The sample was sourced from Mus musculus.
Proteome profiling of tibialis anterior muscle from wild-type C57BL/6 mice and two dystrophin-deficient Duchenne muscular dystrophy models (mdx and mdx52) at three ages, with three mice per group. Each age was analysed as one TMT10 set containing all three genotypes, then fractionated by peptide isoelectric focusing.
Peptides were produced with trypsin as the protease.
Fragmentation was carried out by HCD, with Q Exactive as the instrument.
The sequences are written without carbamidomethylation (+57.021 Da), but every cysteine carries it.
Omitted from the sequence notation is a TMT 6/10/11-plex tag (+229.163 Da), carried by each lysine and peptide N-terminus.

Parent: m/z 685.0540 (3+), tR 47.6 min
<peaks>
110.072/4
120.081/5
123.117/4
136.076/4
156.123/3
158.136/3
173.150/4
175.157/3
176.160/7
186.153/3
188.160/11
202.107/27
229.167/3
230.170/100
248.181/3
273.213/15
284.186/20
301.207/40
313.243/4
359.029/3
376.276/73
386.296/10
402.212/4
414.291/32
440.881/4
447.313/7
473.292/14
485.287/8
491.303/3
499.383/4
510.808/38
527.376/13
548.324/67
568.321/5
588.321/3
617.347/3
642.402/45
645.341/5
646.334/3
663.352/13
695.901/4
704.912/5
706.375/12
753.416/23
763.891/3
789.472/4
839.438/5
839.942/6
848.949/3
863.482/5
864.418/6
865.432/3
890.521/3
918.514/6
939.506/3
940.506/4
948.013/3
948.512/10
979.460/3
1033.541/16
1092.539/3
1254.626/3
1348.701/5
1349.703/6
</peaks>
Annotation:
376.28: y1 +K
491.30: y2 +D
548.32: y3 +G
663.35: y4 +N[Deamidated]
510.81: y5 2+ +K
568.32: y6 2+ +D
706.38: y8 2+ +FE
763.89: y9 2+ +D
301.21: b1 +A
414.29: b2 +L
527.38: b3 +L
642.40: b4 +D
789.47: b5 +F
918.51: b6 +E
1033.54: b7 +D
695.90: b8 2+ +K
753.42: b9 2+ +N[Deamidated]
839.44: b11 2+ +GD
473.29: y2-H2O
645.34: y4-H2O
273.21: a1
386.30: a2
499.38: a3
890.52: a6
588.32: int(DKN[Deamidated])
120.08: imm. F
230.17: whole tag
839.94: b11 2+ M+1
Putative IDs:
1) ALLDFEDKN[Deamidated]GDK, probability 99%
Mods: deamidation on N9
Molecular formula: C83[13C]12H152N17[15N]3O29
Error: +2.6 ppm
Matched intensity: 74%
Cleavages seen: 11 of 11
Protein: Major vault protein (Mvp, Q9EQK5)
Species: Mus musculus
Neutral mass: 2052.140 Da